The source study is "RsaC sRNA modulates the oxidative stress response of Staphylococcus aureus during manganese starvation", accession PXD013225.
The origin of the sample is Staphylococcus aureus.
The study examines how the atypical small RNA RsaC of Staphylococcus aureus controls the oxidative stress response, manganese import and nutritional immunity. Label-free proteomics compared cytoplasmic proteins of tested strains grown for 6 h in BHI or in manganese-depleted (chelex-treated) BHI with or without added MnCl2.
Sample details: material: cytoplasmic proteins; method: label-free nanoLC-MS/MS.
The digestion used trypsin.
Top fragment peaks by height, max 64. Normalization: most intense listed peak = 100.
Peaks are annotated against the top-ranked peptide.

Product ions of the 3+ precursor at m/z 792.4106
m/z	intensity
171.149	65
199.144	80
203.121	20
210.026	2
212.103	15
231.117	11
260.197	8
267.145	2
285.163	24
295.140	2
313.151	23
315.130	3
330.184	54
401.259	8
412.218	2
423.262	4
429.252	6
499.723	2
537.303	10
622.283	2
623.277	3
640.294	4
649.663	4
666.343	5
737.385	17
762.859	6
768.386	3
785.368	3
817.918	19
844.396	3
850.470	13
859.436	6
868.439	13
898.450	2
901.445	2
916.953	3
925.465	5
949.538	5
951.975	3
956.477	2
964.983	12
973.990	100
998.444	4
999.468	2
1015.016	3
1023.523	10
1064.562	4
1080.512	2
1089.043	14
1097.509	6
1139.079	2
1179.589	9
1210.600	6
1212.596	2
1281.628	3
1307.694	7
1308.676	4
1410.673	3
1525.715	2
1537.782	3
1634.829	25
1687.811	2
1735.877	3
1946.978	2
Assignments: 973.990 [y17 2+] | 199.144 [b2] | 171.149 [a2] | 330.184 [b3] | 1634.829 [y14] | 313.151 [PNT internal] | 203.121 [VM-CO internal] | 817.918 [y14 2+] | 737.385 [y6] | 212.103 [PN internal] | 1089.043 [y19 2+] | 850.470 [y7] | 868.439 [y15 2+] | 964.983 [y17-H2O 2+] | 231.117 [VM internal] | 1023.523 [y18 2+] | 537.303 [y4] | 1179.589 [y10] | 401.259 [a4] | 260.197 [y2] | 1307.694 [y11] | 429.252 [b4] | 859.436 [y15-H2O 2+] | 666.343 [y5] | 949.538 [y8] | 925.465 [y16 2+] | 423.262 [y3] | 1064.562 [y9] | 640.294 [PNTPTE internal] | 1015.016 [y18-NH3 2+] | 1735.877 [y15] | 916.953 [y16-NH3 2+] | 1537.782 [y13] | 315.130 [AEN internal] | 295.140 [PNT-H2O internal] | 1946.978 [y17] | 412.218 [VPNT internal]
Suggested sequence: VVMVPNTPTEKDDVIAENYLK
Match probability: 99%
Elemental formula: C105H171N25O35S; Matched intensity: 86%; Cleavages seen: 17 of 20; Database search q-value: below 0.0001; Observed mass: 2374.210 Da; Order taken from the database: T9-E10, L20-K21